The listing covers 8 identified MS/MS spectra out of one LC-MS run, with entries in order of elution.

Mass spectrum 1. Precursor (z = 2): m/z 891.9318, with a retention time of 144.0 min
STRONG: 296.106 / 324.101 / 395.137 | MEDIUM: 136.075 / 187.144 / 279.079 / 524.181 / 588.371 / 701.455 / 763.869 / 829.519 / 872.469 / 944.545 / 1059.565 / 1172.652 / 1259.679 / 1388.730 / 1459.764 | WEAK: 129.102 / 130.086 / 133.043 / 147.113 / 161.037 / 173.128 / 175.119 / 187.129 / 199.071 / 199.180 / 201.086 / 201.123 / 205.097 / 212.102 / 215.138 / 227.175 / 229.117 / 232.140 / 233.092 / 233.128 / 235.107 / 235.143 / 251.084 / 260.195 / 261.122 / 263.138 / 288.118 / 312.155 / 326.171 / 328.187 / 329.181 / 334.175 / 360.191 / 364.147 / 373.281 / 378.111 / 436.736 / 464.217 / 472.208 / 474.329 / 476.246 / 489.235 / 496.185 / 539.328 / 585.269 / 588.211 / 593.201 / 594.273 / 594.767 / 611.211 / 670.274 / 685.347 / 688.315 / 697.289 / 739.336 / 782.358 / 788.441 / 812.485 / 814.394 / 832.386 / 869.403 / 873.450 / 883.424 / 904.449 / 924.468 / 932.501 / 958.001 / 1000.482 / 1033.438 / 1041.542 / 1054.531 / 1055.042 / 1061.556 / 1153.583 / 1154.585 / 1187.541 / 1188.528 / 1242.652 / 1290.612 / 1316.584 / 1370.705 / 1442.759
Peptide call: C[Carbamidomethyl]YAESIDDQLNTLLK - confident, 99%
Cleavages seen: 13 of 14
Taxon: Homo sapiens
Interpreted peaks:
296.106 → a2
395.137 → b3
324.101 → b2
1059.565 → y9
1259.679 → y11
1459.764 → y13
1388.730 → y12
1172.652 → y10
136.075 → immonium Y
187.144 → int(TL-CO)
524.181 → b4
588.371 → y5
829.519 → y7
944.545 → y8
701.455 → y6
474.329 → y4
147.113 → y1
260.195 → y2
133.043 → a1
129.102 → y1-H2O
215.138 → int(TL)
593.201 → b5-H2O
201.086 → int(AE)
1370.705 → y12-H2O
373.281 → y3
1242.652 → y11-NH3
812.485 → y7-NH3
288.118 → int(AES)
496.185 → a4
201.123 → int(SI)
883.424 → precursor-NH3++
227.175 → int(LL)
229.117 → int(ID)
199.180 → int(LL-CO)
130.086 → y1-NH3
364.147 → int(YAE)
235.107 → int(YA)
329.181 → int(LNT)
173.128 → int(SI-CO)
611.211 → b5

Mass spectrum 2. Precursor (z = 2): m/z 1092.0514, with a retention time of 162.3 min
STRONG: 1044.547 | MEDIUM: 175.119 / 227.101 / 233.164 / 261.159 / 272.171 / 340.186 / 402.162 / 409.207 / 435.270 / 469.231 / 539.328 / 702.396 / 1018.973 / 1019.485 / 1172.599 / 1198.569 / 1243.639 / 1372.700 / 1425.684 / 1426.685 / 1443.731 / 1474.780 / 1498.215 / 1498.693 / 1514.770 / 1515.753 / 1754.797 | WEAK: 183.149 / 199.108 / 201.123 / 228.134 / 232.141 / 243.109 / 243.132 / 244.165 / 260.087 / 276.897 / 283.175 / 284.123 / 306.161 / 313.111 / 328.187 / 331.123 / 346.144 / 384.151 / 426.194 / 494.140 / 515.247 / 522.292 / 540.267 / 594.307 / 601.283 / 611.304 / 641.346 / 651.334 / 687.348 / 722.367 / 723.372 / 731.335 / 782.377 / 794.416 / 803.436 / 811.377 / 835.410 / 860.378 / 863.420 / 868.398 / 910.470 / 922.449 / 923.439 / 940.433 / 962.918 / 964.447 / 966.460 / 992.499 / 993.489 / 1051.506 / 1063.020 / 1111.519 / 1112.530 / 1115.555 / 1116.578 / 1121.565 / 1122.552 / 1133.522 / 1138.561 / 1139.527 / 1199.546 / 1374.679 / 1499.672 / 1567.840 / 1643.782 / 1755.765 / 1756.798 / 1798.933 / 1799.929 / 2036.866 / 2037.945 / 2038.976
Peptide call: SLPELEAAEAGAPGSGPVDLFR - confident, 99%
Cleavages seen: 11 of 21
Taxon: Homo sapiens
Interpreted peaks:
1044.547 → y10
1172.599 → y12
1243.639 → y13
1372.700 → y14
1443.731 → y15
435.270 → y3
340.186 → int(LPE)
1514.770 → y16
469.231 → int(PELE)
1426.685 → y15-NH3
175.119 → y1
1425.684 → y15-H2O
409.207 → b4-H2O
651.334 → b6-H2O
540.267 → int(PELEA)
611.304 → int(PELEAA)
522.292 → b5-H2O
803.436 → y7
1121.565 → b12-H2O
1643.782 → y17
993.489 → b10-H2O
722.367 → y15++
922.449 → b9-H2O
201.123 → b2
328.187 → int(VDL)

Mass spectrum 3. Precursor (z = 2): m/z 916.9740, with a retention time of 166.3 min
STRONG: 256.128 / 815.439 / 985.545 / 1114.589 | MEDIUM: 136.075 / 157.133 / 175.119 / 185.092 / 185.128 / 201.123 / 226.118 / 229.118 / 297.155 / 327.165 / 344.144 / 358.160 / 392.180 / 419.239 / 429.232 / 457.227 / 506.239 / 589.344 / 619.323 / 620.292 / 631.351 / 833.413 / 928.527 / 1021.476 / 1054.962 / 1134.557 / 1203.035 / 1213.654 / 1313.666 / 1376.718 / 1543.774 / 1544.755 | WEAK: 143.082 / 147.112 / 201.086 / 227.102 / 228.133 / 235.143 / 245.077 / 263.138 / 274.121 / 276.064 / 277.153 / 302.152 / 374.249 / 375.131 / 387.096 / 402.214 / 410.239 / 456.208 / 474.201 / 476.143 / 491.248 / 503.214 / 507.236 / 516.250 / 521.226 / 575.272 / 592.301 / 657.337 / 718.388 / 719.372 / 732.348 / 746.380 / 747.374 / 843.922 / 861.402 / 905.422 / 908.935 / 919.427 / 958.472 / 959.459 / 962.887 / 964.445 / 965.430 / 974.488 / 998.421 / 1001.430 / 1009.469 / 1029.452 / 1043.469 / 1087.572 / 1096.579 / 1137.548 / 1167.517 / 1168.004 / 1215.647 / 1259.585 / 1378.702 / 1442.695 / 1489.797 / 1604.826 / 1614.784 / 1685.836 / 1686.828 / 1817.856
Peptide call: VEDLYVEGLPEGIPFR - confident, 99%
Cleavages seen: 12 of 15
Taxon: Homo sapiens
Interpreted peaks:
815.439 → y7
1114.589 → y10
985.545 → y9
1213.654 → y11
344.144 → b3
419.239 → y3
1376.718 → y12
620.292 → b5
229.118 → b2
589.344 → y5
392.180 → int(DLY)
457.227 → b4
429.232 → a4
175.119 → y1
358.160 → int(EDL)
928.527 → y8
201.123 → a2
136.075 → immonium Y
718.388 → y6
521.226 → int(EDLY)
491.248 → int(DLYV)
1096.579 → y10-H2O
592.301 → a5
277.153 → int(LY)
263.138 → int(YV)
402.214 → y3-NH3
235.143 → int(YV-CO)
1604.826 → y14
245.077 → int(ED)
1489.797 → y13
905.422 → b8
227.102 → int(PE)

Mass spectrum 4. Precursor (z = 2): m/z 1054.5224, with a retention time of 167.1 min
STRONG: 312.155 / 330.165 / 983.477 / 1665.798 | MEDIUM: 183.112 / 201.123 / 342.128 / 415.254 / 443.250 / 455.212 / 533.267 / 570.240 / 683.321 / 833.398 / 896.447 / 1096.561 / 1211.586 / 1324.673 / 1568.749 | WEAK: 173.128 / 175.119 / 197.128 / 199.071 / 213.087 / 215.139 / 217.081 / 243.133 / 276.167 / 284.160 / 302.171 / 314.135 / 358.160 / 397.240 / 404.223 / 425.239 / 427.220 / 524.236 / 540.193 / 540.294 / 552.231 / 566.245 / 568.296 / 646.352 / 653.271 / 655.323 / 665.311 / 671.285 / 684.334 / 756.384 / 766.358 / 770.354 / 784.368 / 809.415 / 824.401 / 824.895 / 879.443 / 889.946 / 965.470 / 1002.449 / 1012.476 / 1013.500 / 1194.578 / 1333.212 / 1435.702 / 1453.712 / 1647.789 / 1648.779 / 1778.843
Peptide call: ISELPDEIDISSYIEQTR - confident, 99%
Cleavages seen: 16 of 17
Taxon: Homo sapiens
Interpreted peaks:
1665.798 → y14
983.477 → y8
312.155 → b3-H2O
330.165 → b3
1211.586 → y10
833.398 → y14++
342.128 → int(PDE)
1096.561 → y9
1324.673 → y11
570.240 → int(PDEID)
896.447 → y7
455.212 → int(ELPD)
183.112 → b2-H2O
533.267 → y4
443.250 → b4
1568.749 → y13
415.254 → a4
683.321 → int(PDEIDI)
201.123 → b2
213.087 → int(PD)
1453.712 → y12
646.352 → y5
404.223 → y3
889.946 → y15++
809.415 → y6
1012.476 → b9
784.368 → b7
217.081 → int(SE)
427.220 → int(SELP)
276.167 → y2
199.071 → int(SE-H2O)
175.119 → y1
173.128 → a2
766.358 → b7-H2O
655.323 → b6
1648.779 → y14-NH3
824.895 → y14-NH3++
425.239 → b4-H2O
243.133 → int(EL)
1647.789 → y14-H2O
824.401 → y14-H2O++
215.139 → int(EL-CO)
1194.578 → b11-H2O
1435.702 → y12-H2O
879.443 → b8-H2O
965.470 → y8-H2O
540.294 → b5
358.160 → int(DEI)
302.171 → a3

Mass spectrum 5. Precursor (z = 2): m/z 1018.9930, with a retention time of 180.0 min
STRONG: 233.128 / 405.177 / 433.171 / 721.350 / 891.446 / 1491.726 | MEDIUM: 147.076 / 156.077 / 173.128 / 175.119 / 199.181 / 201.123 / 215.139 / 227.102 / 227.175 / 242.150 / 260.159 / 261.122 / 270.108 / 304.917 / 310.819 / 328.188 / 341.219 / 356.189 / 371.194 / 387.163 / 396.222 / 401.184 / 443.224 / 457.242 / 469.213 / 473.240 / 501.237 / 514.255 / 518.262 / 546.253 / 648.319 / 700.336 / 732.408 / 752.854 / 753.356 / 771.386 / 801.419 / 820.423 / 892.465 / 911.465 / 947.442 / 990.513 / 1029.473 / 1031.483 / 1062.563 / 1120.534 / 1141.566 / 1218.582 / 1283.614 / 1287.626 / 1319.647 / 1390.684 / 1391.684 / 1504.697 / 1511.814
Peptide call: DGPYITAEEAVAVYTTTVH - confident, 99%
Cleavages seen: 12 of 18
Taxon: Homo sapiens
Interpreted peaks:
405.177 → a4
1491.726 → y14
891.446 → y8
433.171 → b4
721.350 → y6
1319.647 → y12
518.262 → a5
270.108 → b3
820.423 → y7
1391.684 → y13 isotope
1390.684 → y13
156.077 → y1
700.336 → b7-H2O
546.253 → b5
990.513 → y9
341.219 → int(AVAV)
356.189 → y3
457.242 → y4
371.194 → int(EAVA)
242.150 → int(AVA)

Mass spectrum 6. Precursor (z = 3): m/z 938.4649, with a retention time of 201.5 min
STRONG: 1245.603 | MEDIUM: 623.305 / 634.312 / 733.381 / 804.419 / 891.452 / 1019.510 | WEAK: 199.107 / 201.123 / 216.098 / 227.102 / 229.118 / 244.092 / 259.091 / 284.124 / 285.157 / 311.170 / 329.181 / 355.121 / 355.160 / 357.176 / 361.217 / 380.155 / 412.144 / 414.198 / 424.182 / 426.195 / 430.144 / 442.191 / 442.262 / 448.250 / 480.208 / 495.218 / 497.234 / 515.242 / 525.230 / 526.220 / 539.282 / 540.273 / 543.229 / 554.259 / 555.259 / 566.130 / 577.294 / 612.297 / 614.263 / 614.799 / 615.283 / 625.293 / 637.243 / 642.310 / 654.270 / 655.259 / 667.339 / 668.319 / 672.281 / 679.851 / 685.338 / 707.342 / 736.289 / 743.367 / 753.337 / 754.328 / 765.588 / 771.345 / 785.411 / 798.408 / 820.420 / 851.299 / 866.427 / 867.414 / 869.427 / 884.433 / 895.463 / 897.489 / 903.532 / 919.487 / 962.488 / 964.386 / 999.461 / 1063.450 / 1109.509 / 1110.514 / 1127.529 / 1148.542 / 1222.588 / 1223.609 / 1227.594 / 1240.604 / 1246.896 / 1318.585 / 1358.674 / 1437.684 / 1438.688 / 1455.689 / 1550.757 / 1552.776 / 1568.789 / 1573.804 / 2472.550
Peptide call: EENGLEVLDQLSQLPEGASAVGESSVR - confident, 99%
Cleavages seen: 19 of 26
Taxon: Homo sapiens
Interpreted peaks:
1245.603 → y13
623.305 → y13++
634.312 → y6
1019.510 → y11
891.452 → y9
733.381 → y7
804.419 → y8
771.345 → b7
412.144 → b4-H2O
227.102 → int(PE)
962.488 → y10
284.124 → int(PEG)
1148.542 → y12
1568.789 → b14
679.851 → y14++
448.250 → y4
355.160 → int(PEGA)
1227.594 → y13-H2O
1127.529 → b10
884.433 → b8
357.176 → int(LDQ)
754.328 → b7-NH3
672.281 → b6
753.337 → b7-H2O
1358.674 → y14
244.092 → int(EN)
577.294 → y5
525.230 → b5-H2O
216.098 → int(SQ)
866.427 → b8-H2O
867.414 → b8-NH3
199.107 → int(PE-CO)
654.270 → b6-H2O
361.217 → y3
1455.689 → b13
1240.604 → b11
259.091 → b2
655.259 → b6-NH3
329.181 → int(QLS)
1550.757 → b14-H2O
1110.514 → b10-H2O isotope
442.191 → int(PEGAS)
1109.509 → b10-H2O
999.461 → b9
201.123 → int(LS)
355.121 → b3-H2O
1437.684 → b13-H2O
614.799 → y13-NH3++
1222.588 → b11-H2O
229.118 → int(EV)
414.198 → int(ENGL)
285.157 → int(NGL)
442.262 → int(LSQL)
311.170 → int(QLS-H2O)

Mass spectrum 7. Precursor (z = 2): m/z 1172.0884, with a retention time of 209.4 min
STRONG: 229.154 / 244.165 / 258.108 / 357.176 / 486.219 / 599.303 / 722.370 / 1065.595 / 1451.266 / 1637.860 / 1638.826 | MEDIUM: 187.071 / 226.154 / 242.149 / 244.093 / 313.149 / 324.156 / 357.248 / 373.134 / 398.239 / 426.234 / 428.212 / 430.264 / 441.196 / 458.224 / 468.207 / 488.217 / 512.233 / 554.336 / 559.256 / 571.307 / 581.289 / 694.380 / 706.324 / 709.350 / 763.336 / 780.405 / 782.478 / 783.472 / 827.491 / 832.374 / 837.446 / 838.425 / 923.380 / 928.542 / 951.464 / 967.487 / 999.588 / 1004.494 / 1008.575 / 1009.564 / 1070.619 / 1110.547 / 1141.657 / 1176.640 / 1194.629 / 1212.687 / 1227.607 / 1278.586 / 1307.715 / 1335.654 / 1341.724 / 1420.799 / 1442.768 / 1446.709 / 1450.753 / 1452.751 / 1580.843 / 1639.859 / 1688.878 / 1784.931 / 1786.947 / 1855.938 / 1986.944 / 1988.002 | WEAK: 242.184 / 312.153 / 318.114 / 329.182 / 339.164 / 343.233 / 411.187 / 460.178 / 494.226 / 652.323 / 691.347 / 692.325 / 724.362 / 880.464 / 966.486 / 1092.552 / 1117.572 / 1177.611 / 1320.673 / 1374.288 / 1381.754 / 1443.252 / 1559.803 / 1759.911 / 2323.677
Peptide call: DAAVMAFGC[Carbamidomethyl]ILEGPEPSQLKPL - confident, 99%
Cleavages seen: 15 of 21
Taxon: Homo sapiens
Interpreted peaks:
1065.595 → y10
258.108 → b3
1637.860 → y15
357.176 → b4
229.154 → y2
782.478 → y7
187.071 → b2
1194.629 → y11
1784.931 → y16
559.256 → b6
357.248 → y3
426.234 → int(PSQL)
313.149 → int(PSQ)
488.217 → b5
1307.715 → y12
1986.944 → b19
923.380 → b9
763.336 → b8
1855.938 → y17
324.156 → int(PEP)
1008.575 → y9
1420.799 → y13
1580.843 → y14
242.149 → int(AAV)
706.324 → b7
1176.640 → y11-H2O
1278.586 → b12
329.182 → a4
1177.611 → y11-NH3
411.187 → int(PEPS)
339.164 → b4-H2O

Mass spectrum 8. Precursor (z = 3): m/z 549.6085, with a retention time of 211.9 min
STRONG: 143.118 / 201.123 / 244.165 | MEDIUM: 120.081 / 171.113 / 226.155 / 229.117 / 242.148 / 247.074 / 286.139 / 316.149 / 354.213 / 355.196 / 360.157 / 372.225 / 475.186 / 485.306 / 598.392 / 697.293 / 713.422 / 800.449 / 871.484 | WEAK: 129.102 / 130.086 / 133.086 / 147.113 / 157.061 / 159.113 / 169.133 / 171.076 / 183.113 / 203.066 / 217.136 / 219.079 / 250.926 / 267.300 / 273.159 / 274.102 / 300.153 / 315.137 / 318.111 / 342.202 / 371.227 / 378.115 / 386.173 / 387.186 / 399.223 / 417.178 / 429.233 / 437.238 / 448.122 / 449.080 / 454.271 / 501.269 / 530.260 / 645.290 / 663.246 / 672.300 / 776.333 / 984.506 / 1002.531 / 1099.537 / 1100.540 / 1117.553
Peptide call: GIDLMDMASDILQPK - confident, 99%
Cleavages seen: 13 of 14
Taxon: Homo sapiens
Interpreted peaks:
143.118 → a2
244.165 → y2
201.123 → int(ID-CO)
485.306 → y4
800.449 → y7
229.117 → int(ID)
286.139 → b3
713.422 → y6
598.392 → y5
355.196 → y3-NH3
171.113 → b2
372.225 → y3
247.074 → int(MD)
871.484 → y8
354.213 → y3-H2O
475.186 → int(DLMD)
360.157 → int(DLM)
316.149 → int(SDI)
226.155 → y2-H2O
242.148 → int(LQ)
1117.553 → y10
147.113 → y1
399.223 → b4
645.290 → b6
378.115 → int(MDM)
371.227 → a4
318.111 → int(DMA)
1002.531 → y9
429.233 → int(SDIL)
1100.540 → y10-NH3
1099.537 → y10-H2O
776.333 → b7
130.086 → y1-NH3
203.066 → int(SD)
219.079 → int(MD-CO)
387.186 → int(ASDI)
342.202 → int(IDL)
129.102 → y1-H2O
530.260 → b5
984.506 → y9-H2O
274.102 → int(ASD)

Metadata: The sample is from Homo sapiens. The method of fragmentation was HCD.